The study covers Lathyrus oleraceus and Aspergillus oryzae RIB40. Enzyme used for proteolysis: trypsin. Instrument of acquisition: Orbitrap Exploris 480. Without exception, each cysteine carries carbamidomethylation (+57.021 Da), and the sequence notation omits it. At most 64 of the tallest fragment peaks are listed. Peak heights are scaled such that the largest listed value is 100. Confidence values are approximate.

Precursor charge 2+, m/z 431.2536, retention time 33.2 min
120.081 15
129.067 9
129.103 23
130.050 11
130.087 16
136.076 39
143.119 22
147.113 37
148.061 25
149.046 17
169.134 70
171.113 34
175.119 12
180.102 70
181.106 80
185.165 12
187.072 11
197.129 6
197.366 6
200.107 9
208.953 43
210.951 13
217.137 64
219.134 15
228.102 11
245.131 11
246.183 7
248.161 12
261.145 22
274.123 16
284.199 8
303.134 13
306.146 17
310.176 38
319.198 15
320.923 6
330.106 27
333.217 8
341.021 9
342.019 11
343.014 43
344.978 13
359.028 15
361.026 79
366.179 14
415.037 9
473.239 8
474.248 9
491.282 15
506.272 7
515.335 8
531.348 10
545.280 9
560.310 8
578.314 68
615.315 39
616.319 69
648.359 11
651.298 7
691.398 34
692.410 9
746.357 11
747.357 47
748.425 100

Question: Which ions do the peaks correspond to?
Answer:
ion	m/z
y1 +K	147.113
y2 +V	246.183
y3 +S	333.217
y5 +SA	491.282
y6 +S	578.314
y7 +L	691.398
y8 +G	748.425
b2 +LG	171.113
b3 +L	284.199
b7	616.319
y1-H2O	129.103
y1-NH3	130.087
y5-NH3	474.248
y6-H2O	560.310
a2	143.119

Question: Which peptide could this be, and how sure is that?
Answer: LGLSSASVK 99%

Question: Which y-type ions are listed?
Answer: y1, y2, y3, y5, y6, y7 and y8.

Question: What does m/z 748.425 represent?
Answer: m/z 748.425, ion y8, the last 8 residues (GLSSASVK), charge 1+.

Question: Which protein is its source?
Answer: DNA, SC026 (AO090026000736, Q2UE73, Aspergillus oryzae), residues 270 to 278.

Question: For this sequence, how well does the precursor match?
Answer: The computed m/z is 431.2556; the error is therefore -4.7 ppm.